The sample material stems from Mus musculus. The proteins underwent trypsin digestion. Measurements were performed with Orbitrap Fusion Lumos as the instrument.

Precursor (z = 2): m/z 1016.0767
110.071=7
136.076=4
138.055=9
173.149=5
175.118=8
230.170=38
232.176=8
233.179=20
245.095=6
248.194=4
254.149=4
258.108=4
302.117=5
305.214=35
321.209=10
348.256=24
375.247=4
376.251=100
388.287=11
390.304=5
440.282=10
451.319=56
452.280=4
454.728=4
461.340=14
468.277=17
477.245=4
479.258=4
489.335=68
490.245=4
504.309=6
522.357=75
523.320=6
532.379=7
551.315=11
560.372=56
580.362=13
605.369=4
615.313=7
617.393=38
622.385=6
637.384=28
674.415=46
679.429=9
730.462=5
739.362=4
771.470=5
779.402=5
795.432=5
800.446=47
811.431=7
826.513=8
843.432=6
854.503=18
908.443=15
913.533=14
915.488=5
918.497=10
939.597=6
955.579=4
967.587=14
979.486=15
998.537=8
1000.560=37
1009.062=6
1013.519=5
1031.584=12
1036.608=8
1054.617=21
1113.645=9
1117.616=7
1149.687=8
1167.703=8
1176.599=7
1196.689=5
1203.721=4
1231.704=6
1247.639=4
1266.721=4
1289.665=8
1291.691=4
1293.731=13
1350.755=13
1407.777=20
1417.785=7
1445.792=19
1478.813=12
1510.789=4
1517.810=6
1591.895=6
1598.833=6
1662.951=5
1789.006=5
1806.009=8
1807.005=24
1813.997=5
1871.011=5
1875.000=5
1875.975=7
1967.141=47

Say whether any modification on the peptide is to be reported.
Reportable modification: yes; a TMTpro tag on the N-terminus, oxidation on M7 and a TMTpro tag on K14.

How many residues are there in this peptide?
Its length is 14 residues.

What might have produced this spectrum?
[+304.2071]-ALAGGPM[+15.9949]ISIYDAK[+304.2071]
Reliability: high

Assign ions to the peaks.
136.08 (Y immonium), 245.10 (int(PM[+15.9949])), 302.12 (int(GPM[+15.9949])), 305.21 (cleaved tag), 348.26 (a1), 376.25 (b1), 451.32 (y1), 461.34 (a2), 489.34 (b2), 522.36 (y2), 532.38 (a3), 560.37 (b3), 617.39 (b4), 637.38 (y3), 674.42 (b5), 771.47 (b6), 800.45 (y4), 854.50 (b7-CH4SO), 913.53 (y5), 918.50 (b7), 967.59 (b8-CH4SO), 1000.56 (y6), 1031.58 (b8), 1054.62 (b9-CH4SO), 1113.65 (y7), 1167.70 (b10-CH4SO), 1196.69 (y8-CH4SO), 1231.70 (b10), 1293.73 (y9-CH4SO), 1350.76 (y10-CH4SO), 1407.78 (y11-CH4SO), 1445.79 (b12-CH4SO), 1478.81 (y12-CH4SO), 1591.90 (y13-CH4SO)

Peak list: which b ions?
b1, b2, b3, b4, b5, b6, b7, b8 and b10.

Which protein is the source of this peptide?
Protein N-terminal asparagine amidohydrolase (Ntan1, Q64311), residues 208 to 221.